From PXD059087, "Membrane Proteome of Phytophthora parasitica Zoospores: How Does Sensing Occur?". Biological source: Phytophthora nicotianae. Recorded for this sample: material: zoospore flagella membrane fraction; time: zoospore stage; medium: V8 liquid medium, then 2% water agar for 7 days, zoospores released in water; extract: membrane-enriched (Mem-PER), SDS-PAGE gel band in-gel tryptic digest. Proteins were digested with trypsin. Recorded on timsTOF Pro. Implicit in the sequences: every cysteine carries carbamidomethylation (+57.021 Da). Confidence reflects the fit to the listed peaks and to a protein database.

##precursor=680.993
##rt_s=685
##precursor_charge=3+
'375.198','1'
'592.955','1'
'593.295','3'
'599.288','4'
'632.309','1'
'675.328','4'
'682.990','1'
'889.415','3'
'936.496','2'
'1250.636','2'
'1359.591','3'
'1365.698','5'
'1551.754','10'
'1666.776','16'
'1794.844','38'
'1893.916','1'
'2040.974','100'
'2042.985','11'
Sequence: FVQDGEDTGRPASPPSPQR (fairly high)
Mods: none
Molecular formula: C86H133N27O31
Bonds covered: 7 of 18
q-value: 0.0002
Observed mass: 2039.957 Da
Labelled peaks: 2040.974 is precursor, 1794.844 is y17, 1666.776 is y16, 1551.754 is y15, 1365.698 is y13, 675.328 is precursor-NH3+++, 889.415 is y17-NH3++, 1250.636 is y12, 936.496 is y9, 1893.916 is y18, 375.198 is b3